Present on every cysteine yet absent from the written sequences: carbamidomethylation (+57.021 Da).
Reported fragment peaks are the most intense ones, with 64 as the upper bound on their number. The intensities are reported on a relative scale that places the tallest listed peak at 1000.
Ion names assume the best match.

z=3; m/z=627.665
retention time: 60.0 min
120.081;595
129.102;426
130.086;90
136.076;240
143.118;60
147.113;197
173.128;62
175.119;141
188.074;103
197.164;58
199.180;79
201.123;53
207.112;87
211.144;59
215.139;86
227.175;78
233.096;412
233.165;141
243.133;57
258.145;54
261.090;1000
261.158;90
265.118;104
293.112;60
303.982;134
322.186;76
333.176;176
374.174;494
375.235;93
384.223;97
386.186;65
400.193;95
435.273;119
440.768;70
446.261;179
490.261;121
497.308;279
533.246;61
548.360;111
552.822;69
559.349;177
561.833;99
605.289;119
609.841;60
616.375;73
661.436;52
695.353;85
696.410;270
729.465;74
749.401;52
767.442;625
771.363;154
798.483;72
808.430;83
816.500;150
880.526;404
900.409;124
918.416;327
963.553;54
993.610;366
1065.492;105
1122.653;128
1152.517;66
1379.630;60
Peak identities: y_1 175.12; y_3 375.24; y_4 490.26; y_5 605.29; y_8 918.42; y_9 1065.49; y_9 2+ 533.25; y_10 1152.52; b_6 616.38; b_7 729.47; b_8 816.50; y_7-H2O 771.36; y_7-H2O 2+ 386.19; y_8-H2O 900.41; b_8-H2O 798.48; GLS internal 258.15; Imm-F 120.08
Rank 1: KLFIGGLSFET[Dehydrated]TDDSLR (prob. 40%); alternatively KLFIGGLSFETT[Dehydrated]DDSLR (prob. 40%); alternatively KLFIGGLSFE[Dehydrated]TTDDSLR (prob. 5%)
Organism: Homo sapiens
Observed mass: 1879.973 Da

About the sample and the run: The sample analysed here came from Homo sapiens. Sample details: run type: blank. Protease for the digest: trypsin. Instrument: Q Exactive HF, HCD.